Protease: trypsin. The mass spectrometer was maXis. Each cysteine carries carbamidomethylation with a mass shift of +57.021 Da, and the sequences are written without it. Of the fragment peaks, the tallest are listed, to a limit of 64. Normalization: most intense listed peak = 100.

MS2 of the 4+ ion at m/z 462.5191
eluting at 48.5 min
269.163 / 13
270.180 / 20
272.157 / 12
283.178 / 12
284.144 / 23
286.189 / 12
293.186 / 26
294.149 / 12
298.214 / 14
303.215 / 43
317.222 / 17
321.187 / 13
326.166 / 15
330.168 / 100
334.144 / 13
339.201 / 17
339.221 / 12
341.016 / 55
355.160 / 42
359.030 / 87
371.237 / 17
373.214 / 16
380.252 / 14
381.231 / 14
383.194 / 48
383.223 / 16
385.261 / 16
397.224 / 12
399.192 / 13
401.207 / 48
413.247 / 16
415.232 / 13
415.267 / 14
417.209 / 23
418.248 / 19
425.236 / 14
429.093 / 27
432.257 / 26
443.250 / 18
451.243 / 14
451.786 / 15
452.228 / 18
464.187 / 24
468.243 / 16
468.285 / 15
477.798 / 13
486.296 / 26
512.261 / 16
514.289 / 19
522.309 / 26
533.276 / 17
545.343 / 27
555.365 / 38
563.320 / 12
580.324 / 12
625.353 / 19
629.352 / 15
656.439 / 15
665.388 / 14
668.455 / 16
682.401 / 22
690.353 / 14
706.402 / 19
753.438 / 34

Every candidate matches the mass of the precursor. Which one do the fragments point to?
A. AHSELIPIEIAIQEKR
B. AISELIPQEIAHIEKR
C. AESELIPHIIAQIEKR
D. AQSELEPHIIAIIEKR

Best fit: B
Series b and y, matched ions: 2 for A, 8 for B, 3 for C and 3 for D.

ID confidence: 99%
Peak labels:
- 272.157: b(3)
- 286.189: y(2)-NH3
- 303.215: y(2)
- 330.168: ISE internal
- 339.201: IPQ internal
- 355.160: PQE internal
- 383.194: b(4)-H2O
- 401.207: b(4)
- 415.232: y(3)-NH3
- 432.257: y(3)
- 443.250: ISEL internal
- 468.243: IPQE internal
- 486.296: a(5)
- 514.289: b(5)
- 545.343: y(4)
- 682.401: y(5)
- 753.438: y(6)